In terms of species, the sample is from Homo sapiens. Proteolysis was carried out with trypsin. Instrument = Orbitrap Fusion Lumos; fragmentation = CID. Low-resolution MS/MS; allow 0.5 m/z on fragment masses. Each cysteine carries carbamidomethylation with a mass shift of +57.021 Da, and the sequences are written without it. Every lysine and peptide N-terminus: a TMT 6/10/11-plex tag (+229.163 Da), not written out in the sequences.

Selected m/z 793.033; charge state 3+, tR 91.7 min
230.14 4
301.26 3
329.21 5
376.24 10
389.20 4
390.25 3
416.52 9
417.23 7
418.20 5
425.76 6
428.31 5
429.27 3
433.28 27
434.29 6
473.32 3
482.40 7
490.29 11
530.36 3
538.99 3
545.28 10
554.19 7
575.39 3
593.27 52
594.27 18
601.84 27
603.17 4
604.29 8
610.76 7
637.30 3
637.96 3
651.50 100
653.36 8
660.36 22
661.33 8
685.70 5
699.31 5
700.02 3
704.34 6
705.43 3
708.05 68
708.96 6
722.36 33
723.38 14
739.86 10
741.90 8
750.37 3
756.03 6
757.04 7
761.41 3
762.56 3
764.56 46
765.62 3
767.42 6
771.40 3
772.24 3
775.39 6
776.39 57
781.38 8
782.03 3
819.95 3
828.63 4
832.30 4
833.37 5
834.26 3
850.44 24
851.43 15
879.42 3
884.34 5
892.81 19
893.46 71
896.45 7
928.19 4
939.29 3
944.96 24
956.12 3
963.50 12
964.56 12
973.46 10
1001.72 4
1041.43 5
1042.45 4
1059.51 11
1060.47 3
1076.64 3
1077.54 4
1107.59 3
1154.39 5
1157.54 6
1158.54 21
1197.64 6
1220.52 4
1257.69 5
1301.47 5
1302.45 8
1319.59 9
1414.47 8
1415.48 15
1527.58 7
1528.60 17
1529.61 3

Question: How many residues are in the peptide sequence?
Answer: A total of 15 residues.

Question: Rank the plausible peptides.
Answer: CNCDCTNFLLQECGK
Reliability: high

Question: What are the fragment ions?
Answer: 651.50 = b8^2; 708.05 = b9^2; 593.27 = y3; 764.56 = b10^2; 722.36 = y4; 433.28 = y2; 850.44 = y5; 660.36 = y9-H2O^2; 892.81 = b12^2; 594.27 = y3+i; 851.43 = y5+i; 723.38 = y4+i; 963.50 = y6; 1059.51 = y7-NH3; 376.24 = y1; 1414.47 = b9; 1527.58 = b10; 704.34 = y4-H2O; 434.29 = y2+i; 1301.47 = b8; 1154.39 = b7; 833.37 = y5-NH3; 1076.64 = y7; 939.29 = b5; 1060.47 = y7-NH3+i; 705.43 = y4-H2O+i; 538.99 = y7^2; 834.26 = y5-NH3+i

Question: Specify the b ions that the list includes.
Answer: b5, b7, b8, b9, b10 and b12.

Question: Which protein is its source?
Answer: Mediator of RNA polymerase II transcription subunit 24 (MED24, O75448), residues 355 to 369.